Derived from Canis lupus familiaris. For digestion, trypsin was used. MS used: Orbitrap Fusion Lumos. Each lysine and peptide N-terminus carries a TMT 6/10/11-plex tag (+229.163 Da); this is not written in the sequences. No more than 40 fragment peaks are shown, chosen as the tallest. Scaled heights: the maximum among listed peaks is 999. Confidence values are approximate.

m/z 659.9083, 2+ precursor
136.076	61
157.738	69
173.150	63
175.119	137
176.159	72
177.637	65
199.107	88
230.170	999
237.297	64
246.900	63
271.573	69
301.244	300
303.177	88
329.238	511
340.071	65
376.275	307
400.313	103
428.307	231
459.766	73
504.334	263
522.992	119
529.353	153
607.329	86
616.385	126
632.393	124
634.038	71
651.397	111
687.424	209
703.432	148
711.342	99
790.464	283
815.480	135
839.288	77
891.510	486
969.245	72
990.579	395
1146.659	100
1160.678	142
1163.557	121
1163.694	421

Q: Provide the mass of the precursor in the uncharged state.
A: Subtract 1.00728 from the m/z and multiply the result by 2: 1317.802 Da.

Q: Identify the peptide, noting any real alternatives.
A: VVTSAQQK
Confidence: 99%
Not ruled out: none

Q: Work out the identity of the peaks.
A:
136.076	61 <?>
157.738	69 <?>
173.150	63 <?>
175.119	137 <?>
176.159	72 <?>
177.637	65 <?>
199.107	88 <?>
230.170	999 <cleaved tag>
237.297	64 <?>
246.900	63 <?>
271.573	69 <?>
301.244	300 <a1>
303.177	88 <?>
329.238	511 <b1>
340.071	65 <?>
376.275	307 <y1>
400.313	103 <a2>
428.307	231 <b2>
459.766	73 <?>
504.334	263 <y2>
522.992	119 <?>
529.353	153 <b3>
607.329	86 <?>
616.385	126 <b4>
632.393	124 <y3>
634.038	71 <?>
651.397	111 <prec-17^2+>
687.424	209 <b5>
703.432	148 <y4>
711.342	99 <?>
790.464	283 <y5>
815.480	135 <b6>
839.288	77 <?>
891.510	486 <y6>
969.245	72 <?>
990.579	395 <y7>
1146.659	100 <?>
1160.678	142 <?>
1163.557	121 <?>
1163.694	421 <?>

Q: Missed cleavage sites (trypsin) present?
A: No missed cleavages.

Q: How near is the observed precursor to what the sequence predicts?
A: Calc. m/z 659.9084, error -0.1 ppm.

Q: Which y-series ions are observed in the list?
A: y1, y2, y3, y4, y5, y6 and y7.

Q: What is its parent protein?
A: Centrosomal protein POC5 (POC5, A0A8C0PT59), residues 476 to 483.